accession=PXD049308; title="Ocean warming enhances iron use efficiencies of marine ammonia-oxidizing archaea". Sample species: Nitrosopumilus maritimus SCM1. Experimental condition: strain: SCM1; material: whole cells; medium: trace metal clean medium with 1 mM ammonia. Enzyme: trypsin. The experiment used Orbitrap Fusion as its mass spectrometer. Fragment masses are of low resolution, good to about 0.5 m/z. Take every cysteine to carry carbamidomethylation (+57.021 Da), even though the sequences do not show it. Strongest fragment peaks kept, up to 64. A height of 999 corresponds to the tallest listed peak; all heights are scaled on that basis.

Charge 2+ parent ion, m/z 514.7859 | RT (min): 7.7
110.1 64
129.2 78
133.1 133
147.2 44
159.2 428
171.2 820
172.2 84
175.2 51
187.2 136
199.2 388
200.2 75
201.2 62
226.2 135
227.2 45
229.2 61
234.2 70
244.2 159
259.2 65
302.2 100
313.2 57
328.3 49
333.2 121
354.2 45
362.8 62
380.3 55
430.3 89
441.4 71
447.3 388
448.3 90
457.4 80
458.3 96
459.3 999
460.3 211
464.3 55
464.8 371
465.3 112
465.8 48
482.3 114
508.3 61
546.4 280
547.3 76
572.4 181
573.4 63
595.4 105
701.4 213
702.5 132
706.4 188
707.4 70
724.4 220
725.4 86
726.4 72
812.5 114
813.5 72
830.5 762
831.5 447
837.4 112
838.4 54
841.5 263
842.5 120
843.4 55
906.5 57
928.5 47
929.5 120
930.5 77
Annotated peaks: y1 at 147.2; y2 at 234.2; y4 at 459.3; y5 at 572.4; y6 at 701.4; y7 at 830.5; y8 at 929.5; y8²⁺ at 465.3; b2 at 199.2; b3 at 328.3; b4 at 457.4; y1-H2O at 129.2; y4-H2O at 441.4; y7-H2O at 812.5; a2 at 171.2; y4+i at 460.3; y5+i at 573.4; y7+i at 831.5; y8+i at 930.5
Candidate: VVEEIPQSK [99%]
Mods: none
Elemental formula: C45H77N11O16
Bond coverage: 7 of 8
Measured neutral mass: 1027.557 Da
Residues whose order the peaks leave open: P6-Q7